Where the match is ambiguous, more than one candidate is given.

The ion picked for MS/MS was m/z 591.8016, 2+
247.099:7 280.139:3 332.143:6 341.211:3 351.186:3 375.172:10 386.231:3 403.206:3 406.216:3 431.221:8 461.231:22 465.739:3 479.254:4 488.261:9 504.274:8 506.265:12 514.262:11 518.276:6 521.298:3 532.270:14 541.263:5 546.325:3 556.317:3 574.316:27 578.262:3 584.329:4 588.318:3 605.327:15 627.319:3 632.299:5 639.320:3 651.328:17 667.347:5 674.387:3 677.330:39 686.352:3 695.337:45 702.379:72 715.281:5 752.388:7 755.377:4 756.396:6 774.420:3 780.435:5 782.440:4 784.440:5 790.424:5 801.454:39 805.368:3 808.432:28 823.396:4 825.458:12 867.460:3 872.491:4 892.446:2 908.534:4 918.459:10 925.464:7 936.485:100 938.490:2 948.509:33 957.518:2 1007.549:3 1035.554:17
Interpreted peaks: 651.328 = y5+, 752.388 = y6+ +T, 948.509 = y8+ +PV, 431.221 = b4+, 532.270 = b5+ +T, 695.337 = b6+ +Y, 808.432 = b7+ +I, 936.485 = b8+ +Q, 1035.554 = b9+ +V, 514.262 = b5-H2O+, 677.330 = b6-H2O+, 790.424 = b7-H2O+, 918.459 = b8-H2O+, 667.347 = a6+, 780.435 = a7+, 506.265 = internal-TYIQ, 702.379 = internal-PVTYIQ
ID: YAPVTYIQVE 99%
Mods: none; Monoisotopic mass: 1181.5968 Da; Precursor error: -6.9 ppm; Bond coverage: 7 of 9; Source protein: Glutamyl endopeptidase (sspA, P0C1U8); Location: 87-96; Protein's organism: Staphylococcus aureus; Measured neutral mass: 1181.589 Da; Order taken from the database: Y1-A2, P3-V4

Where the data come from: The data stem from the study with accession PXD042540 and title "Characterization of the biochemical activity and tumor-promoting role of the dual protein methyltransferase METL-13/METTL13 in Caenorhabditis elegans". The sample material stems from Caenorhabditis elegans. The study tests whether the C. elegans METTL13 ortholog METL-13 methylates elongation factor EEF-1A at the N-terminal G2 and at K55, as the human enzyme does. EEF-1A was enriched from wild-type and metl-13(tm6870) mutant worm extracts, and its methylation was measured by LC-MS/MS. Mixed-stage worm extracts; EEF-1A enriched on strong cation exchange spin columns, gel band (~50 kDa) excised, in-gel chymotrypsin or Glu-C digestion, C18 desalting; nanoLC-MS/MS on Q Exactive or timsTOF Pro. The protease used was Glu-C.